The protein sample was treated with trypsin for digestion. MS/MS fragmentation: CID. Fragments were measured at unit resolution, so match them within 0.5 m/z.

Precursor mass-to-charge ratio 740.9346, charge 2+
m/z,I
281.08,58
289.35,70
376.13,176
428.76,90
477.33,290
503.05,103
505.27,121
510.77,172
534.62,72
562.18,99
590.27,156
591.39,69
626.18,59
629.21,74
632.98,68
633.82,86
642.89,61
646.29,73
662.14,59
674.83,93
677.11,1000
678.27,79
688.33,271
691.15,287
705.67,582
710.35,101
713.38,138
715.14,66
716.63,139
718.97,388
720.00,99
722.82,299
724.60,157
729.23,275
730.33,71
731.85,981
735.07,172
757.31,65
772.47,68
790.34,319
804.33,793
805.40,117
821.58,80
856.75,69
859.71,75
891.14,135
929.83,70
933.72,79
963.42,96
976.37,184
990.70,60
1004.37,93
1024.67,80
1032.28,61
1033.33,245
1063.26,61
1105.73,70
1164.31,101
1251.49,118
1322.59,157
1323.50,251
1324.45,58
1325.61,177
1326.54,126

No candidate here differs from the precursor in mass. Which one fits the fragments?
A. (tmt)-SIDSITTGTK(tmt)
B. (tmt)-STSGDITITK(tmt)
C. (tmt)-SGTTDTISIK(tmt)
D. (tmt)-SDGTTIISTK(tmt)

Answer: B
Count the b and y ions that match: 6 for A, 15 for B, 5 for C and 11 for D.

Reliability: almost certain
Annotated peaks: b(5) at 677.11; parent-H2O++ at 731.85; y(5) at 804.33; b(6) at 790.34; y(2) at 477.33; y(4) at 691.15; y(7) at 976.37; y(1) at 376.13; y(3) at 590.27; b(7) at 891.14; b(3) at 505.27; y(5) isotope at 805.40; y(9) at 1164.31; b(4) at 562.18; b(8) at 1004.37; b(5) isotope at 678.27; y(3) isotope at 591.39; y(8) at 1063.26